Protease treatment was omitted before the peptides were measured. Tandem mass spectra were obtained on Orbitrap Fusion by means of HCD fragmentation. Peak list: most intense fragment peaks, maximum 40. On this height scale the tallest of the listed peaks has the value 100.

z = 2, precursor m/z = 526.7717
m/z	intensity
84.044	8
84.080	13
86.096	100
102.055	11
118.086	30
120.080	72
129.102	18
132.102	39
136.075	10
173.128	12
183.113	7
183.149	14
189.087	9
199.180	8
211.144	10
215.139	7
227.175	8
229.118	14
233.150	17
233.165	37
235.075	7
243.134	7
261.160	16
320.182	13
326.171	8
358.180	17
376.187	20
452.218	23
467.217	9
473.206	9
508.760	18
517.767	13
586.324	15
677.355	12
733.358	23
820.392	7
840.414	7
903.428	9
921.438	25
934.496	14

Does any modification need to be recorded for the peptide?
Yes, report oxidation on M6.

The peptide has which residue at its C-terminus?
Leucine or isoleucine (L/I).

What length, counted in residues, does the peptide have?
9 residues long.

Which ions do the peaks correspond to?
132.102 y1 +L | 233.150 y2 +T | 320.182 y3 +S | 467.217 y4 +M(+15.99) | 677.355 y6 +PI | 261.160 b2 +FL | 376.187 b3 +D | 586.324 b5 +PI | 733.358 b6 +M(+15.99) | 820.392 b7 +S | 921.438 b8 +T | 215.139 y2-H2O | 358.180 b3-H2O | 903.428 b8-H2O | 233.165 a2 | 517.767 precursor-H2O++ | 183.149 int. PI-CO | 189.087 int. ST | 211.144 int. PI | 229.118 int. LD | 235.075 int. M(+15.99)S | 326.171 int. LDP | 473.206 int. DPIM(+15.99) | 86.096 imm. L/I | 120.080 imm. F

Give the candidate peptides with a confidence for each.
FLDPIM(+15.99)STL, probability 0.99